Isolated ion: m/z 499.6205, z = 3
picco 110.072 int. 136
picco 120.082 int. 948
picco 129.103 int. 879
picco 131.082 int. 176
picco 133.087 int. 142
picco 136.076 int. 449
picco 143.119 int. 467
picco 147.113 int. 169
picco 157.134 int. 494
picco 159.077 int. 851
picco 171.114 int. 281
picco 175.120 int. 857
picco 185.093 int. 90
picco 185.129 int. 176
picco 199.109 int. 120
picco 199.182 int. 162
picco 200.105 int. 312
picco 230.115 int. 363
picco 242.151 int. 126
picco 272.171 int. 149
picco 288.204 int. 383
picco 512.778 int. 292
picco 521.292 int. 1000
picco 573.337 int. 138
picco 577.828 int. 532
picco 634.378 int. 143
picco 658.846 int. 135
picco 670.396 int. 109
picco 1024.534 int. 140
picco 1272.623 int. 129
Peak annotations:
175.12 → y1
288.20 → y2
521.29 → y8^2
577.83 → y9^2
634.38 → y10^2
159.08 → b2
230.12 → b3
1024.53 → y8-NH3
512.78 → y8-NH3^2
131.08 → a2
157.13 → internal-AI-CO
185.13 → internal-AI
242.15 → internal-GAI
First choice: TGAIIPELEREIR, confident, 99%
Chemical formula: C65H113N19O21
Mass error: +2.6 ppm
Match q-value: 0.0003
Protein: 5'-nucleotidase domain-containing protein 2 (NT5DC2, Q9H857)
Precursor neutral mass: 1495.840 Da

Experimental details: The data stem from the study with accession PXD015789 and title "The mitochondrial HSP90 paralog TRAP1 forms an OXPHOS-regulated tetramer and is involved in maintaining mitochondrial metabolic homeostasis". The analysed material came from Homo sapiens. Conditions of this sample: strain: HEK293T; material: mitochondrial lysate pull-down; treatment: bait: TRAP1 wild type. Digested with trypsin. Acquired on Q Exactive with HCD.